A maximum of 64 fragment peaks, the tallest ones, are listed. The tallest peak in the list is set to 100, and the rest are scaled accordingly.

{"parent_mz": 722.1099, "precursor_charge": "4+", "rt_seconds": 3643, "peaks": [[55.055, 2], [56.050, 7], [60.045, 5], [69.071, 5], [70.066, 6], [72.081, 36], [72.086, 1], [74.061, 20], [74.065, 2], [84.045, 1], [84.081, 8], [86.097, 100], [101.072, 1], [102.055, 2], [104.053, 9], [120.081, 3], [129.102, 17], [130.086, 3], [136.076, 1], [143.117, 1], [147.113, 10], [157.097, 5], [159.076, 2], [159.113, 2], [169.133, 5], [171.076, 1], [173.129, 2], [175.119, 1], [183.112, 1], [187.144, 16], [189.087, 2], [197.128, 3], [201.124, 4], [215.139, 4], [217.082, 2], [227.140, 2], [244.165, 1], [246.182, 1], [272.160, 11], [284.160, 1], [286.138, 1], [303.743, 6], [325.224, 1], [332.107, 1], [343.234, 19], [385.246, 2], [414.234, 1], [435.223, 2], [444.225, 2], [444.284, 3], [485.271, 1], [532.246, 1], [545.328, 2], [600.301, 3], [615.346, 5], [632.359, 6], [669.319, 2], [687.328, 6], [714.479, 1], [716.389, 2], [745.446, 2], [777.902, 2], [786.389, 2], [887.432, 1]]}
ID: KGVEADSVTISEDYRPDFMLSTTPVK - 99%
Molecular formula: C126H201N31O44S | Theoretical neutral mass: 2884.4164 Da | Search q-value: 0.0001 | Observed mass: 2884.410 Da
Explained peaks:
| m/z | ion |
|---|---|
| 60.045 | S immonium |
| 70.066 | P immonium |
| 72.081 | V immonium |
| 74.061 | y1 2+ |
| 84.045 | E-H2O immonium |
| 84.081 | K-NH3 immonium |
| 86.097 | L/I immonium |
| 102.055 | E immonium |
| 104.053 | M immonium |
| 120.081 | F immonium |
| 129.102 | y1-H2O |
| 130.086 | y1-NH3 |
| 136.076 | Y immonium |
| 147.113 | y1 |
| 157.097 | internal-GV |
| 169.133 | internal-PV-CO |
| 171.076 | internal-ST-H2O |
| 173.129 | internal-VT-CO |
| 183.112 | internal-VT-H2O |
| 187.144 | internal-TI-CO |
| 189.087 | internal-ST |
| 197.128 | internal-PV |
| 201.124 | internal-VT |
| 215.139 | internal-TI |
| 217.082 | internal-SE |
| 246.182 | y2 |
| 286.138 | internal-GVE |
| 325.224 | y3-H2O |
| 332.107 | internal-SED |
| 343.234 | y3 |
| 414.234 | b4 |
| 435.223 | b9-H2O 2+ |
| 444.225 | b9 2+ |
| 444.284 | y4 |
| 485.271 | b5 |
| 545.328 | y5 |
| 600.301 | b6 |
| 632.359 | y6 |
| 669.319 | b7-H2O |
| 687.328 | b7 |
| 745.446 | y7 |
| 777.902 | y13 2+ |
| 786.389 | b8 |

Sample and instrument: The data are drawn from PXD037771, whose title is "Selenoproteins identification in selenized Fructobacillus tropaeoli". Derived from Fructobacillus tropaeoli. Sample details: strain: CRL 2034; material: cell-free extract; medium: MRSf; time: 24 h growth; extract: size-exclusion chromatography selenium peak fraction, trypsin digest. Digestion protease: trypsin. Precursors were fragmented using HCD; instrument: Q Exactive HF.